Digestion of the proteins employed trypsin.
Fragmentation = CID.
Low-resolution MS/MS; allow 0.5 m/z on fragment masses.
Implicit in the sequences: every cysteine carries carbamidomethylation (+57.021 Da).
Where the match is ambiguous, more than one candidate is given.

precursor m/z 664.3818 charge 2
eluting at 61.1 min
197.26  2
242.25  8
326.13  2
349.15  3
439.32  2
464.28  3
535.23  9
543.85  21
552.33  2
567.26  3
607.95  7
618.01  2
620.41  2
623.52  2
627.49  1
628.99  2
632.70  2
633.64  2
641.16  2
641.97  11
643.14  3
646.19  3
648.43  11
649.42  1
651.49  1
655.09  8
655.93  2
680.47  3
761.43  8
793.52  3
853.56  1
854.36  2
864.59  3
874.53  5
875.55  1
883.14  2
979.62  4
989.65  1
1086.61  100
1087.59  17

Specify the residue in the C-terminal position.
Arginine (R).

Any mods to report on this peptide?
Nope.

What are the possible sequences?
  LKPDLIIADSSR, probability 99%

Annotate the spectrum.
{"349.15": "y3+", "464.28": "y4+", "535.23": "y5+", "648.43": "y6+", "761.43": "y7+", "874.53": "y8+", "1086.61": "y10+", "543.85": "y10++", "607.95": "y11++", "242.25": "b2+", "567.26": "b5+", "680.47": "b6+", "793.52": "b7+", "864.59": "b8+", "979.62": "b9+", "655.09": "precursor-H2O++", "649.42": "y6+ isotope", "875.55": "y8+ isotope", "1087.59": "y10+ isotope"}

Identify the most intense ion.
The signal at m/z 1086.61 is annotated y10+: the last 10 residues (PDLIIADSSR), charge 1+.

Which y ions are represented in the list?
y3, y4, y5, y6, y7, y8, y10 and y11.

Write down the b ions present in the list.
b2, b5, b6, b7, b8 and b9.